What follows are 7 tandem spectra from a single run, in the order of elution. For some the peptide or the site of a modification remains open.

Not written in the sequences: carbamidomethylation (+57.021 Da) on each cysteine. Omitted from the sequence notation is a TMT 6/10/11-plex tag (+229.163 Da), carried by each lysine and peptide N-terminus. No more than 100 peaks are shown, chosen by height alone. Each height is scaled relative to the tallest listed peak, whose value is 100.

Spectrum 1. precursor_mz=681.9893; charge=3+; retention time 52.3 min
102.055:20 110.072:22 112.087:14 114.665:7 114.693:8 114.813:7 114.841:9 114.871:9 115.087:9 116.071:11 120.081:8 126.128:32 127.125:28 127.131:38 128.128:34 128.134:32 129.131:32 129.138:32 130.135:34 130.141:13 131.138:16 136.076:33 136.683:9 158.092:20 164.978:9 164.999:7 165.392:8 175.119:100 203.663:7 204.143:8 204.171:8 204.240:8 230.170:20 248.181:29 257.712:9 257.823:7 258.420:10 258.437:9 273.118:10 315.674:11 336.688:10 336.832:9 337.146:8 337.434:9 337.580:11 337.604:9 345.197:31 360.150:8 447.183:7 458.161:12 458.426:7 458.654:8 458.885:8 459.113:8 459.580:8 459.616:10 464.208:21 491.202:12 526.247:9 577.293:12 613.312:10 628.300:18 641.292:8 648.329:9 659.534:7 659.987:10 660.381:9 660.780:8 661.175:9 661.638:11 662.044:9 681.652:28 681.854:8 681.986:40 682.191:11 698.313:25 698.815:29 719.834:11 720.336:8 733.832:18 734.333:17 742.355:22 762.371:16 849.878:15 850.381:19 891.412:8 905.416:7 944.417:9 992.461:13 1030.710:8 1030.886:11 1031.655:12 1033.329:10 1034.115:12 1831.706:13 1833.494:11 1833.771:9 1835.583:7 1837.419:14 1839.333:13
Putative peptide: DEREYETENAISSDR as its M+1 isotope (very strong)
Calculated mass: 2041.9391 Da
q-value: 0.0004
Protein: Serine/threonine-protein kinase Nek1 (Nek1, P51954)
Position in protein: 695-709
Precursor neutral mass: 2042.946 Da (M+1 peak)
Peak assignments: 175.119 y1; 681.986 prec^3+ isotope; 127.131 reporter; 130.135 reporter; 128.128 reporter; 136.076 immonium Y; 128.134 reporter; 126.128 reporter; 129.138 reporter; 129.131 reporter; 345.197 b1; 698.815 b9^2+ isotope; 127.125 reporter; 681.652 prec^3+; 698.313 b9^2+; 742.355 b4-NH3; 464.208 y4; 158.092 y1-NH3; 102.055 immonium E; 230.170 whole tag; 850.381 y14^2+ isotope; 733.832 b10^2+; 734.333 b10^2+ isotope; 762.371 y7; 131.138 reporter; 849.878 y14^2+; 112.087 immonium R-NH3; 130.141 reporter; 992.461 y9; 577.293 y5; 315.674 b3^2+; 273.118 y2-NH3; 613.312 b3-NH3; 648.329 y6; 526.247 b6^2+; 891.412 y8; 641.292 b8^2+; 360.150 y3-NH3; 905.416 b5-NH3; 447.183 y4-NH3

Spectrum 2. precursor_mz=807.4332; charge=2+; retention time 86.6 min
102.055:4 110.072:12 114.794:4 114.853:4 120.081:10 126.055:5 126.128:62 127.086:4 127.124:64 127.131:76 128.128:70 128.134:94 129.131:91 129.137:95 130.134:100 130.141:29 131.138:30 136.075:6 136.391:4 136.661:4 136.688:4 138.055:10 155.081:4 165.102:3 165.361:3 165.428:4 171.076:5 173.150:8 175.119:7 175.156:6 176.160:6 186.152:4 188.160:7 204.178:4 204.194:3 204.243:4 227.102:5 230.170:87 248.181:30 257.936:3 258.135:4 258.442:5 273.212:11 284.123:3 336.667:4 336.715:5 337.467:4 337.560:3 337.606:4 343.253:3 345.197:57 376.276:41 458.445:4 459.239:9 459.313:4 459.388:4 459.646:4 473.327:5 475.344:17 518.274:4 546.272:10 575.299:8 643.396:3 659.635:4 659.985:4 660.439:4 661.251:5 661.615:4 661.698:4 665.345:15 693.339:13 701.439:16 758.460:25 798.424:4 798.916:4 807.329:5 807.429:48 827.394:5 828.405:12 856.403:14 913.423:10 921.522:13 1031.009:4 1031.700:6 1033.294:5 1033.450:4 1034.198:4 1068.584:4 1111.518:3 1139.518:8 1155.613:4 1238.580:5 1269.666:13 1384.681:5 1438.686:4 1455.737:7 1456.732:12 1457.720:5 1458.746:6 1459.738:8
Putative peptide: N[Deamidated]NSFYGPEVK (very strong)
Calculated mass: 1612.8503 Da
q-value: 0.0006
Protein: Xanthine dehydrogenase/oxidase (Xdh, Q00519)
Position in protein: 707-716
Precursor neutral mass: 1612.852 Da
Peak assignments: 130.134 reporter; 129.137 reporter; 128.134 reporter; 129.131 reporter; 230.170 whole tag; 127.131 reporter; 128.128 reporter; 127.124 reporter; 126.128 reporter; 345.197 b1; 807.429 prec^2+; 376.276 y1; 131.138 reporter; 130.141 reporter; 758.460 y5; 475.344 y2; 701.439 y4; 665.345 a4; 856.403 b5; 1269.666 y9; 693.339 b4; 921.522 y6; 828.405 a5; 546.272 b3; 913.423 b6; 120.081 immonium F; 459.239 b2; 1139.518 b8; 136.075 immonium Y; 1238.580 b9; 518.274 a3; 1155.613 y8; 102.055 immonium E; 1068.584 y7; 798.916 prec-NH3^2+; 798.424 prec-H2O^2+; 1111.518 a8; 284.123 internal GPE

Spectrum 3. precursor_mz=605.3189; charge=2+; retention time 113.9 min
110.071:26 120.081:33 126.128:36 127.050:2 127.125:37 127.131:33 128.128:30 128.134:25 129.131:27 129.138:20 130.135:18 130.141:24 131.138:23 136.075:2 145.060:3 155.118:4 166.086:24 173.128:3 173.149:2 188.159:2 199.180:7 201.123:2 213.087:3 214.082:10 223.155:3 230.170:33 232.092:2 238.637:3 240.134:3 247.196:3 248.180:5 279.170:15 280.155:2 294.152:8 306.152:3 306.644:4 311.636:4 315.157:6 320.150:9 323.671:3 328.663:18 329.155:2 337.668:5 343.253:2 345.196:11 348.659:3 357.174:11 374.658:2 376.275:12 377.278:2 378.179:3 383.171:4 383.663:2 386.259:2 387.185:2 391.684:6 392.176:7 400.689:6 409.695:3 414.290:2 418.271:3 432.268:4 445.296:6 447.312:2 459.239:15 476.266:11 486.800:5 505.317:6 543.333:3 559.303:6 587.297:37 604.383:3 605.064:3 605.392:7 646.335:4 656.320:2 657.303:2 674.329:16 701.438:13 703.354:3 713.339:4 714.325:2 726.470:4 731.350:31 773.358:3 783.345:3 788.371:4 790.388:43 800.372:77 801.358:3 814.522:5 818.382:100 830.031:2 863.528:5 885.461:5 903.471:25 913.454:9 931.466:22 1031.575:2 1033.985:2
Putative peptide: DNQSGSLLF (very strong)
Calculated mass: 1208.6240 Da
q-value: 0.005
Protein: Serpin H1 (Serpinh1, P19324)
Position in protein: 393-401
Precursor neutral mass: 1208.623 Da
Cleavage: one end was not made by the enzyme
Peak assignments: 818.382 b6; 800.372 b6-H2O; 790.388 a6; 127.125 reporter; 587.297 b3; 126.128 reporter; 230.170 whole tag; 127.131 reporter; 120.081 immonium F; 731.350 b5; 128.128 reporter; 129.131 reporter; 128.134 reporter; 903.471 a7; 130.141 reporter; 166.086 y1; 131.138 reporter; 931.466 b7; 129.138 reporter; 130.135 reporter; 674.329 b4; 459.239 b2; 279.170 y2; 345.196 b1; 214.082 internal SGS-H2O; 913.454 b7-H2O; 559.303 a3; 646.335 a4; 713.339 b5-H2O; 801.358 b6-NH3; 703.354 a5; 145.060 internal SG; 173.128 internal SL-CO; 656.320 b4-H2O; 127.050 internal SG-H2O; 714.325 b5-NH3; 657.303 b4-NH3; 201.123 internal SL; 232.092 internal SGS

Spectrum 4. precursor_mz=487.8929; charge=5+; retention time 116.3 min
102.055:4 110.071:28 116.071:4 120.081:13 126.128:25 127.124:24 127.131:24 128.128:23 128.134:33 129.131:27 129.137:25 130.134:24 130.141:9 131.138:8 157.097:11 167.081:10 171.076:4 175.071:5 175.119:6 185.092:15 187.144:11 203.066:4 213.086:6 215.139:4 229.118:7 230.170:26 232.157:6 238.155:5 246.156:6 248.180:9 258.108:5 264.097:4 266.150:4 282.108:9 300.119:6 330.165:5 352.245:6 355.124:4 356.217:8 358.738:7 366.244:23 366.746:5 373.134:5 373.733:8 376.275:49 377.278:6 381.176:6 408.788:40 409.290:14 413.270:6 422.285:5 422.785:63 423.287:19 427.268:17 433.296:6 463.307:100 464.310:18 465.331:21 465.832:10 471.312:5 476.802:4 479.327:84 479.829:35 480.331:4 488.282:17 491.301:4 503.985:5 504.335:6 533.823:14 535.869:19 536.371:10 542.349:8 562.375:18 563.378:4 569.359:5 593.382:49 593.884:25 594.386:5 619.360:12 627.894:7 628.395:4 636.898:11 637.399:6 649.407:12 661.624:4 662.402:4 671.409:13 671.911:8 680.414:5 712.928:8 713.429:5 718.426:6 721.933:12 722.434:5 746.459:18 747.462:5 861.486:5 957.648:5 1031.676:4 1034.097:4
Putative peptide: KGSLLIDSSTIDPSVSK as its M+1 isotope (very strong)
Calculated mass: 2433.4299 Da
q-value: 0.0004
Protein: 3-hydroxyisobutyrate dehydrogenase, mitochondrial (Hibadh, Q99L13)
Position in protein: 124-140
Precursor neutral mass: 2434.428 Da (M+1 peak)
Peak assignments: 463.307 y2; 479.327 b5^2+; 422.785 b4^2+; 376.275 y1; 593.382 b7^2+; 479.829 b5^2+ isotope; 128.134 reporter; 129.131 reporter; 230.170 whole tag; 593.884 b7^2+ isotope; 126.128 reporter; 129.137 reporter; 127.131 reporter; 127.124 reporter; 130.134 reporter; 366.244 b3^2+; 128.128 reporter; 423.287 b4^2+ isotope; 535.869 b6^2+; 562.375 y3; 746.459 y5; 464.310 y2 isotope; 185.092 internal PS; 671.409 b9-H2O^2+; 721.933 b10-H2O^2+; 649.407 y4; 636.898 b8^2+; 157.097 internal PS-CO; 187.144 internal TI-CO; 167.081 internal PS-H2O; 536.371 b6^2+ isotope; 130.141 reporter; 282.108 internal DPS-H2O; 671.911 b9-H2O^2+ isotope; 373.733 y5^2+; 131.138 reporter; 229.118 internal ID; 627.894 b8-H2O^2+; 377.278 y1 isotope; 232.157 y2^2+; 300.119 internal DPS; 637.399 b8^2+ isotope; 213.086 internal DP; 594.386 b7^2+ 2nd isotope; 957.648 b5; 722.434 b10-H2O^2+ isotope; 861.486 y6; 366.746 b3^2+ isotope; 330.165 internal TID; 175.071 internal SS; 747.462 y5 isotope; 680.414 b9^2+; 480.331 b5^2+ 2nd isotope; 628.395 b8-H2O^2+ isotope; 563.378 y3 isotope; 215.139 internal TI; 203.066 internal DS

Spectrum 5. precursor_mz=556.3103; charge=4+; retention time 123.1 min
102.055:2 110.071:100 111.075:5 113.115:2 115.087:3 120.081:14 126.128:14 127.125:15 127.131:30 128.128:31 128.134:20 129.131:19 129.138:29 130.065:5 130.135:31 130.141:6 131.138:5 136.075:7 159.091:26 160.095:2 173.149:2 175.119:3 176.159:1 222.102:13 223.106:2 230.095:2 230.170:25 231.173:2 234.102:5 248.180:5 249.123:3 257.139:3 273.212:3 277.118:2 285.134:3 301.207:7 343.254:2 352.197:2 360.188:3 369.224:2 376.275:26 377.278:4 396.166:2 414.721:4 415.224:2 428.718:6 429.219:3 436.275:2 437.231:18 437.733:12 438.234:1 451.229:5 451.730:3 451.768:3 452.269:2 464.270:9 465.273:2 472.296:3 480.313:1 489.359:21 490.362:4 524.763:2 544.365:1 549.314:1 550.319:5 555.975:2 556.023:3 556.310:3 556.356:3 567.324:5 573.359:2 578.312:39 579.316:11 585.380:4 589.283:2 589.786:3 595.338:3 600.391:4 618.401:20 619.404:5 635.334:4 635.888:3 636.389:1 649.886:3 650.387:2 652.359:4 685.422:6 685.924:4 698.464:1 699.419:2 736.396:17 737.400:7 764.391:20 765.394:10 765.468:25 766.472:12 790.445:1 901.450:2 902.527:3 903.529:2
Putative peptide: IELLPSRPYVPCPTPPR as its M+1 isotope (moderate)
Precursor neutral mass: 2221.212 Da (M+1 peak)
Peak assignments: 128.128 reporter; 130.135 reporter; 127.131 reporter; 129.138 reporter; 230.170 whole tag; 128.134 reporter; 129.131 reporter; 127.125 reporter; 126.128 reporter; 136.075 immonium Y; 130.141 reporter; 567.324 y5; 131.138 reporter; 550.319 y5-H2O isotope; 585.380 b3; 472.296 b2; 649.886 b9^2+; 175.119 y1; 369.224 y3; 699.419 b10^2+; 231.173 whole tag isotope; 650.387 b9^2+ isotope; 102.055 immonium E; 343.254 b1; 352.197 y3-NH3; 698.464 b4; 549.314 y5-H2O

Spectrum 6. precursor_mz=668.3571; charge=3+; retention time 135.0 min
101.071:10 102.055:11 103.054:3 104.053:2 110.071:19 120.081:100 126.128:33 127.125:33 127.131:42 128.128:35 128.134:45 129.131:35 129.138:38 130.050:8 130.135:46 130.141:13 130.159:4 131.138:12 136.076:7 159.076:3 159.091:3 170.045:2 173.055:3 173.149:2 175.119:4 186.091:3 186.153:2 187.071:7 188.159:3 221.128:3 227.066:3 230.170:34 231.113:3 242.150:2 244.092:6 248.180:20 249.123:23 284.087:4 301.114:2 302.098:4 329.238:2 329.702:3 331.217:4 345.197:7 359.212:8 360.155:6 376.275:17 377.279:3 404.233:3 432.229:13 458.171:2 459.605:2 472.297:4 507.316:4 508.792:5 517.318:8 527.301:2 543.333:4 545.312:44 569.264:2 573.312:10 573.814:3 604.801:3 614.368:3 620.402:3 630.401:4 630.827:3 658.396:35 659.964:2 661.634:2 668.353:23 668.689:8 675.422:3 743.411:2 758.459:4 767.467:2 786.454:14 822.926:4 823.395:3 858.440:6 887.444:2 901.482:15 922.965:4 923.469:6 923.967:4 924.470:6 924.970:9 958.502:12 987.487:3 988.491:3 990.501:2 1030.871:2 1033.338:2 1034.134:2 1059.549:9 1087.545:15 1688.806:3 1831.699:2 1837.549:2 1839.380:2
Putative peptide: no confident match
Precursor neutral mass: 2002.049 Da

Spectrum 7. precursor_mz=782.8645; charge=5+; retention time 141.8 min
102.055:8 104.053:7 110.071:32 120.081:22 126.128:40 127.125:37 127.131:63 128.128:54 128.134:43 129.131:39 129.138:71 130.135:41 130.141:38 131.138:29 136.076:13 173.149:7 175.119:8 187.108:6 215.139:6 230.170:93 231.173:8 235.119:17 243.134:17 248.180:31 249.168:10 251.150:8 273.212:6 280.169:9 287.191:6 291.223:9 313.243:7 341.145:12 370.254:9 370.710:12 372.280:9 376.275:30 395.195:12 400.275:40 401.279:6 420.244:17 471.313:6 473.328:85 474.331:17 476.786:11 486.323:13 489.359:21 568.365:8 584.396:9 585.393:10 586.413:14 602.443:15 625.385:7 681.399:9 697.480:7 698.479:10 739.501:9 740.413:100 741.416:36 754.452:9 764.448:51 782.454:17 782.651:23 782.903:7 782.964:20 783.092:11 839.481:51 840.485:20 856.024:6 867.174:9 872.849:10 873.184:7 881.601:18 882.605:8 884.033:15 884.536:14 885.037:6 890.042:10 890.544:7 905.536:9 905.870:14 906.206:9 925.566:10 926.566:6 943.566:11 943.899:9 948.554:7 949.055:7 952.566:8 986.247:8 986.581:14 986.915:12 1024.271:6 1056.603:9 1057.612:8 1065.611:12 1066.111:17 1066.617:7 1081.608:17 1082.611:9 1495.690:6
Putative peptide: GLPAGDVLELVQKPHEGPGEMGKPVVIPK as its M+2 isotope (very strong)
Calculated mass: 3907.2780 Da
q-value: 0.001
Protein: Polypeptide N-acetylgalactosaminyltransferase 1 (Galnt1, O08912)
Position in protein: 41-69
Precursor neutral mass: 3909.286 Da (M+2 peak)
Peak assignments: 740.413 b6; 230.170 whole tag; 473.328 y2; 129.138 reporter; 127.131 reporter; 128.128 reporter; 839.481 b7; 128.134 reporter; 130.135 reporter; 126.128 reporter; 400.275 b2; 129.131 reporter; 130.141 reporter; 127.125 reporter; 741.416 b6 isotope; 110.071 immonium H; 376.275 y1; 131.138 reporter; 840.485 b7 isotope; 881.601 y6; 235.119 internal PH; 243.134 internal LE; 1081.608 b9; 474.331 y2 isotope; 1066.111 y16^2+ isotope; 884.033 y13^2+; 986.581 y21^3+ isotope; 884.536 y13^2+ isotope; 905.870 y19^3+ isotope; 586.413 y3; 486.323 internal QK; 986.915 y21^3+ 2nd isotope; 1065.611 y16^2+; 341.145 internal PAGD; 585.393 internal VQK; 698.479 internal LVQK; 890.042 b13^2+; 906.206 y19^3+ 2nd isotope; 372.280 a2; 1056.603 y16-H2O^2+; 1082.611 b9 isotope; 905.536 y19^3+; 568.365 b4; 952.566 b8; 102.055 immonium E; 882.605 y6 isotope; 231.173 whole tag isotope; 986.247 y21^3+; 104.053 immonium M; 625.385 b5; 890.544 b13^2+ isotope; 949.055 y14^2+ isotope; 1066.617 y16^2+ 2nd isotope; 948.554 y14^2+; 885.037 y13^2+ 2nd isotope; 287.191 b1; 215.139 internal LE-CO; 401.279 b2 isotope

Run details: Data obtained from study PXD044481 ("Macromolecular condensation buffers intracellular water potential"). Source organism: Mus musculus. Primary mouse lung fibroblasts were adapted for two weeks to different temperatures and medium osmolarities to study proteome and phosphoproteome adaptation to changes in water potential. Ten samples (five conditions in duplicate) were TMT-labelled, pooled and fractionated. Proteins were cut into peptides with trypsin. Data were collected with HCD fragmentation on Q Exactive.